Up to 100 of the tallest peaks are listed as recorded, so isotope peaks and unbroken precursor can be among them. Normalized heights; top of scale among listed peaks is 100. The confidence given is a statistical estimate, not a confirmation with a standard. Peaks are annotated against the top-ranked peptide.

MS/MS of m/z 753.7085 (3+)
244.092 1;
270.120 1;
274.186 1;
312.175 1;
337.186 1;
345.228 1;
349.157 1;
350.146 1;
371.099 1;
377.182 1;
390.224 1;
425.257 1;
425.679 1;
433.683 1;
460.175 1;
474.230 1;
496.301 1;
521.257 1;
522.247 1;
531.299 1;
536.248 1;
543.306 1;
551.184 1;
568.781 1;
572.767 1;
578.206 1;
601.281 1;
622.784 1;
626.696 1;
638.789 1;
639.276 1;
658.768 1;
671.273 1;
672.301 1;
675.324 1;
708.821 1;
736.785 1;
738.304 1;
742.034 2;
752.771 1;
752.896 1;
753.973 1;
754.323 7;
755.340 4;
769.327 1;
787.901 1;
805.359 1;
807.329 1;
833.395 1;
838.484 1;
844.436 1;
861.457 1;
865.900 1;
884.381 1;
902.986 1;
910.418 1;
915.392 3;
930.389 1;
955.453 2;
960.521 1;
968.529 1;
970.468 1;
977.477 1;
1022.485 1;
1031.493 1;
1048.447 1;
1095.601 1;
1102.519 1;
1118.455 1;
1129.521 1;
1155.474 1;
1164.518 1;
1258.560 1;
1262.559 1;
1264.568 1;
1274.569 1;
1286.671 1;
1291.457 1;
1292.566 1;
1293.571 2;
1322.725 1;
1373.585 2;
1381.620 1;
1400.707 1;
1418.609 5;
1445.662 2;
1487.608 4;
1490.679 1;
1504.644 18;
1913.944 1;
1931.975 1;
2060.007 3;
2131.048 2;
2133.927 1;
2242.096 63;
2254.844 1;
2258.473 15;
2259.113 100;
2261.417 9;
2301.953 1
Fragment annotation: y3 425.257; y4 496.301; y6 838.484; y8 1095.601; y10 1322.725; y12^2 787.901; y13^2 844.436; y16 2060.007; y17 2131.048; b10 1164.518; b11 1292.566; y15-17 1913.944; b7-17 805.359; b9-17 1048.447; b11-18 1274.569; parent 2259.113
Peptide: QAEENLHDQVQEQK(hib)AHLR (very low, 35%)

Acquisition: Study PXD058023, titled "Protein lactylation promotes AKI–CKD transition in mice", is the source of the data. The biological material was derived from Mus musculus. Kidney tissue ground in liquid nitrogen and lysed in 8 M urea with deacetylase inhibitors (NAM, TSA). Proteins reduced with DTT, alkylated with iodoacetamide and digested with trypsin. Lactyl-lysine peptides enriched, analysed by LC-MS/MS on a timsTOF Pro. The sample: material: kidney. Protease for the digest: trypsin. Spectra were acquired on timsTOF Pro. Note that fragments of known charge are reported as if singly charged.